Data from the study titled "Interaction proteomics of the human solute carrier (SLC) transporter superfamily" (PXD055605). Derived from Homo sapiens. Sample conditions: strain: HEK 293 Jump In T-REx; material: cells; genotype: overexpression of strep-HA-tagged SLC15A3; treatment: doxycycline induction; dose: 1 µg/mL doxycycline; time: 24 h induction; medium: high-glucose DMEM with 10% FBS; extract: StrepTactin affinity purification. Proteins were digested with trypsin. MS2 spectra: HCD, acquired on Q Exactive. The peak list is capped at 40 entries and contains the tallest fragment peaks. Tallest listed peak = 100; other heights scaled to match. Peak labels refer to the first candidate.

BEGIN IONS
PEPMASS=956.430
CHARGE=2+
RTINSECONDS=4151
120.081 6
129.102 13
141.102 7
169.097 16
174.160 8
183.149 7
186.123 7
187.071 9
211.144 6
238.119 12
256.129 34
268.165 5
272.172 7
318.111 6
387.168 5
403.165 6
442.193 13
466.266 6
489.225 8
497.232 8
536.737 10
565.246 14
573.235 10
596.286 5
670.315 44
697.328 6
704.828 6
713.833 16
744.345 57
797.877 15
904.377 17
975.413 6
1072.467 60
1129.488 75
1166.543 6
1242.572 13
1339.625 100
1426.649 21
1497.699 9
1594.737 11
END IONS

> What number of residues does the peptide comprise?
19 residues in total.

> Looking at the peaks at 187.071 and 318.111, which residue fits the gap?
For a gap of 131.040, the match is methionine (M), with residue mass 131.040.

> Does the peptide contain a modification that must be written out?
Yes; carbamidomethylation on C12 and carbamidomethylation on C17.

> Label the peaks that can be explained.
272.172 → y2
489.225 → y4
744.345 → y7
904.377 → y8
975.413 → y9
1072.467 → y10
536.737 → y10 2+
1129.488 → y11
565.246 → y11 2+
1242.572 → y12
1339.625 → y13
670.315 → y13 2+
1426.649 → y14
713.833 → y14 2+
1497.699 → y15
1594.737 → y16
797.877 → y16 2+
187.071 → b2
318.111 → b3
573.235 → b6
704.828 → y14-H2O 2+
141.102 → int PA-CO
169.097 → int PA
183.149 → int PL-CO
211.144 → int PL
238.119 → int PAS-H2O
256.129 → int PAS
268.165 → int PLG
387.168 → int MPAS
466.266 → int PASPL
596.286 → int PLGPAC(+57.02)

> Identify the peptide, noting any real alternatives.
GEMPASPLGPAC(+57.02)PSAGC(+57.02)PR [0.99]

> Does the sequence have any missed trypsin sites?
No missed cleavages.

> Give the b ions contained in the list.
b2, b3 and b6.